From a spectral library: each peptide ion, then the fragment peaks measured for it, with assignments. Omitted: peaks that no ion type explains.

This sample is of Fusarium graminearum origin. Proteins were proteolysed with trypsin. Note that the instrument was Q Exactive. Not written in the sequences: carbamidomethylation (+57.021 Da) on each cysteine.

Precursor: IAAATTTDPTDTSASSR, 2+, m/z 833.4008
143.082	3	int AA
157.134	6	a2
173.093	2	int AT
175.120	1	y1
185.092	3	int TT-18
185.129	20	b2
203.103	2	int TT
214.119	3	int AAA
226.119	3	int AAT-18
244.130	3	int AAT
256.166	24	b3
262.152	2	y2
299.208	4	a4
315.168	4	int AAAT
327.203	6	b4
349.183	2	y3
410.243	6	b5-18
419.176	2	int TTTD
420.221	2	y4
461.218	4	y9^2+
507.252	3	y5
511.288	4	b6-18
608.302	17	y6
723.330	6	y7
727.365	2	b8-18
732.339	2	y15-18^2+
824.379	4	y8
903.416	4	y9-18
921.429	100	y9
1036.456	22	y10
1137.505	28	y11
1220.534	2	y12-18
1238.555	27	y12
1339.598	21	y13
1410.639	7	y14
1481.681	5	y15
P(correct): 99%

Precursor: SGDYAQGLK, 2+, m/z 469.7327
84.045	5	immonium Q-17
84.082	15	immonium K-17
86.097	24	immonium L/I
88.040	5	immonium D
101.072	10	immonium Q
117.066	68	a2
127.050	6	b2-18
129.103	22	y1-18
130.087	22	y1-17
136.076	65	immonium Y
145.061	100	b2
147.113	30	y1
173.056	5	int GD
186.088	3	int QG
200.103	7	int AQ
207.114	3	int YA-28
235.108	5	int YA
242.077	7	b3-18
251.103	23	int DY-28
257.125	15	int AQG
260.088	56	b3
260.197	7	y2
279.098	9	int DY
299.172	6	int QGL
317.219	39	y3
336.119	5	int GDY
340.193	5	y6^2+
350.134	2	int DYA
363.169	4	int YAQ
370.209	5	int AQGL
420.190	4	int YAQG
427.264	10	y4-18
428.252	23	y4-17
445.279	23	y4
499.289	3	y5-17
516.315	64	y5
679.379	44	y6
777.384	2	y7-17
794.406	28	y7
851.429	14	y8
P(correct): 99%

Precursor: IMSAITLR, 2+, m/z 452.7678
74.061	1	immonium T
86.097	100	immonium L/I
104.053	14	immonium M
112.087	1	immonium R-17
131.082	3	int SA-28
158.093	3	y1-17
159.077	2	int SA
175.120	17	y1
187.145	3	int IT-28
191.085	2	int MS-28
197.129	3	int IT-18
215.139	6	int IT
217.137	71	a2
219.080	3	int MS
245.133	10	b2
254.151	1	int SAI-18
271.176	4	y2-17
272.109	2	int MSA-18
272.160	3	int SAI
288.203	3	y2
290.116	2	int MSA
314.153	2	b3-18
332.165	2	b3
372.226	7	y3-17
373.209	3	int SAIT
389.252	9	y3
485.310	1	y4-17
502.337	10	y4
573.373	11	y5
642.395	3	y6-18
660.406	89	y6
773.438	4	y7-18
774.428	2	y7-17
791.447	18	y7
P(correct): 99%